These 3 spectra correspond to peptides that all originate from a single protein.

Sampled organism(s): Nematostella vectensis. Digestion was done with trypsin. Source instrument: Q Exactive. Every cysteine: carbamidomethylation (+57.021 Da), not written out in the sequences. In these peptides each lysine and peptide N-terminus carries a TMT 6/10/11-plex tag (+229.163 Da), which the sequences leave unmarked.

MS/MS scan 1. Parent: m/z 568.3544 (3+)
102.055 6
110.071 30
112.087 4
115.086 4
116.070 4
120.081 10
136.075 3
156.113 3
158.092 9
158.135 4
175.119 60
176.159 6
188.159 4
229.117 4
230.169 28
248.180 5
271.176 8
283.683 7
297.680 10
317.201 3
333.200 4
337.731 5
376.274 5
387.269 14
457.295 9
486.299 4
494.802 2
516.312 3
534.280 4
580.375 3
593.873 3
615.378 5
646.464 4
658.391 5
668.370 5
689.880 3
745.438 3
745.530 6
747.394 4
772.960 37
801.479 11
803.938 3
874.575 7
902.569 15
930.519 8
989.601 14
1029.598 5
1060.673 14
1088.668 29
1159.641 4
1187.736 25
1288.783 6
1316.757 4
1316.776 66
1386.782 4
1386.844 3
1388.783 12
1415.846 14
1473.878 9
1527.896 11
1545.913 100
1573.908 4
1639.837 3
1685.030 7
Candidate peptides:
* SKVESVVEVLR (0.99)
Ions assigned: 175.119 -> y(1)+ | 387.269 -> y(3)+ | 516.312 -> y(4)+ | 615.378 -> y(5)+ | 801.479 -> y(7)+ | 930.519 -> y(8)+ | 1029.598 -> y(9)+ | 1386.844 -> y(10)+ | 317.201 -> b(1)+ | 337.731 -> b(2)++ | 902.569 -> b(4)+ | 989.601 -> b(5)+ | 1088.668 -> b(6)+ | 1187.736 -> b(7)+ | 1316.776 -> b(8)+ | 1415.846 -> b(9)+ | 158.092 -> y(1)-NH3+ | 271.176 -> y(2)-NH3+ | 486.299 -> b(5)-H2O++ | 646.464 -> a(2)+ | 745.530 -> a(3)+ | 874.575 -> a(4)+ | 1060.673 -> a(6)+ | 1288.783 -> a(8)+ | 229.117 -> int. VE | 102.055 -> Imm-E | 112.087 -> Imm-R-NH3 | 230.169 -> tag ion

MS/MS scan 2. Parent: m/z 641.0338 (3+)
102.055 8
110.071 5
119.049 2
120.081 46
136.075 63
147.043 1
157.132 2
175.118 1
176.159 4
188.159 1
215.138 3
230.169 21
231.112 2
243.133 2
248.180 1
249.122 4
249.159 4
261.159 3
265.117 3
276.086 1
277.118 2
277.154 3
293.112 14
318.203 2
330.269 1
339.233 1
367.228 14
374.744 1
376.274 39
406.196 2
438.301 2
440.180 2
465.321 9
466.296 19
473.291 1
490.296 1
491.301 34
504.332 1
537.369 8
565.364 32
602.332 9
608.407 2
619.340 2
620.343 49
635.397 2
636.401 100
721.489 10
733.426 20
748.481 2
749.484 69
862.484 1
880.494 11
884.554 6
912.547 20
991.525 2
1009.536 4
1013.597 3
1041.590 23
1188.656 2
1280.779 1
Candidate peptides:
* HVVALYEFLEDK (0.99)
Ions assigned: 376.274 -> y(1)+ | 491.301 -> y(2)+ | 620.343 -> y(3)+ | 733.426 -> y(4)+ | 880.494 -> y(5)+ | 1009.536 -> y(6)+ | 367.228 -> b(1)+ | 466.296 -> b(2)+ | 565.364 -> b(3)+ | 636.401 -> b(4)+ | 749.484 -> b(5)+ | 912.547 -> b(6)+ | 1041.590 -> b(7)+ | 1188.656 -> b(8)+ | 473.291 -> y(2)-H2O+ | 602.332 -> y(3)-H2O+ | 862.484 -> y(5)-H2O+ | 991.525 -> y(6)-H2O+ | 339.233 -> a(1)+ | 438.301 -> a(2)+ | 537.369 -> a(3)+ | 608.407 -> a(4)+ | 721.489 -> a(5)+ | 884.554 -> a(6)+ | 1013.597 -> a(7)+ | 215.138 -> int. LE-CO | 243.133 -> int. LE | 249.122 -> int. EF-CO | 249.159 -> int. LY-CO | 261.159 -> int. FL | 265.117 -> int. YE-CO | 277.118 -> int. EF | 277.154 -> int. LY | 293.112 -> int. YE | 406.196 -> int. LYE | 440.180 -> int. YEF | 102.055 -> Imm-E | 110.071 -> Imm-H | 120.081 -> Imm-F | 136.075 -> Imm-Y | 230.169 -> tag ion

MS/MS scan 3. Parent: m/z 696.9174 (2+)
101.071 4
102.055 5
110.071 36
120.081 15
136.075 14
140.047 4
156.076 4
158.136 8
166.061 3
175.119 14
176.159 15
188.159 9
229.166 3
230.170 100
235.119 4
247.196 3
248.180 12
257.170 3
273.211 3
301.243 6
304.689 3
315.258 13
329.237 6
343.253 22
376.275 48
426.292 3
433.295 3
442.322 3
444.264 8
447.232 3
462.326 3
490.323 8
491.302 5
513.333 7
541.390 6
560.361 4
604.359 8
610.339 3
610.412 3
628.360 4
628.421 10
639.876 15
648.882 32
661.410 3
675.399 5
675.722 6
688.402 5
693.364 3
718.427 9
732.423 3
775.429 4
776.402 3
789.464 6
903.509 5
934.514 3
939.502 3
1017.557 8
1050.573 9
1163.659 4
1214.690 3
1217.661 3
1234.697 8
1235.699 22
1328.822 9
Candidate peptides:
* LFNAGGLDK (0.99)
Ions assigned: 376.275 -> y(1)+ | 491.302 -> y(2)+ | 661.410 -> y(4)+ | 718.427 -> y(5)+ | 789.464 -> y(6)+ | 903.509 -> y(7)+ | 1050.573 -> y(8)+ | 343.253 -> b(1)+ | 490.323 -> b(2)+ | 604.359 -> b(3)+ | 675.399 -> b(4)+ | 732.423 -> b(5)+ | 1017.557 -> b(8)+ | 315.258 -> a(1)+ | 462.326 -> a(2)+ | 688.402 -> precursor-NH3++ | 120.081 -> Imm-F | 230.170 -> tag ion

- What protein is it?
  AAA+ ATPase domain-containing protein (NEMVEDRAFT_v1g244806, A7SF03).